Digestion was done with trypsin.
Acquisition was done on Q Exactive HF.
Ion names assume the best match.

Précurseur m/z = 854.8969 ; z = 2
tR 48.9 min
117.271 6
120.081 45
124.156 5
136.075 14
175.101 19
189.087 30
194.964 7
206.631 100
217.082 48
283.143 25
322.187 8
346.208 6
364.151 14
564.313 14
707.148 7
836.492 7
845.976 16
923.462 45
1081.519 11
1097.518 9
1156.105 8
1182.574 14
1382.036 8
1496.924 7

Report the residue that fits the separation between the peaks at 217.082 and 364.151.
The spacing of 147.069 matches phenylalanine (F), whose residue mass is 147.068.

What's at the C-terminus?
R, that is, arginine.

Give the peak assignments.
217.082 -> b2; 120.081 -> imm. F; 923.462 -> y7; 189.087 -> a2; 364.151 -> b3; 564.313 -> y4; 1182.574 -> y10; 136.075 -> imm. Y; 1081.519 -> y9; 322.187 -> y2

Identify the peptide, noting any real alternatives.
1. SEFYTGTPFDEIFR 0.99

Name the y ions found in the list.
y2, y4, y7, y9 and y10.

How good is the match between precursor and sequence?
theoretical_mz=854.8963; error=+0.7 ppm.